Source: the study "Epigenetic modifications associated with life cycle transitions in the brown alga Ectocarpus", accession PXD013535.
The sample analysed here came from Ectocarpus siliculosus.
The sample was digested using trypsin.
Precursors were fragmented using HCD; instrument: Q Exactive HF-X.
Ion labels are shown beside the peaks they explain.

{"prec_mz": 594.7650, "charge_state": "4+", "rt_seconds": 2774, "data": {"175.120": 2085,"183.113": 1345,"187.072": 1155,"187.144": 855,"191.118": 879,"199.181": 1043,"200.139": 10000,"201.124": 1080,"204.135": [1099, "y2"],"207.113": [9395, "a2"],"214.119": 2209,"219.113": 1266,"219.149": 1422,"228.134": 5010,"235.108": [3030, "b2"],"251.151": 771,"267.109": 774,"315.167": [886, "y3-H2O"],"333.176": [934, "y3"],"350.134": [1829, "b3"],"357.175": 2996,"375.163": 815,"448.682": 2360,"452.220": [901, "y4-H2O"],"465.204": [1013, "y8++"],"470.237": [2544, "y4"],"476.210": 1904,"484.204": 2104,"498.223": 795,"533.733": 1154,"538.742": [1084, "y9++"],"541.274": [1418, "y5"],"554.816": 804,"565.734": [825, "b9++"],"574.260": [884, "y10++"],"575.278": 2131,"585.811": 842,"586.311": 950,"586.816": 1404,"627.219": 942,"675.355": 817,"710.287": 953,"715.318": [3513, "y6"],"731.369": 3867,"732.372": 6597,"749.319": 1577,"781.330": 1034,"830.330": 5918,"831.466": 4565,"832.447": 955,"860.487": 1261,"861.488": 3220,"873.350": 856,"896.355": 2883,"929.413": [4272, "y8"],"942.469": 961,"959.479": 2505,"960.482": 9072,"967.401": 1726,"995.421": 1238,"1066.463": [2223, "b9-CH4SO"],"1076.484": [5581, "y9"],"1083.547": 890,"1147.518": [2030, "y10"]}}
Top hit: YADAYRNEM(ox)VAFVDC(pam)AHEGK
Certainty: 75%
Observed mass: 2375.031 Da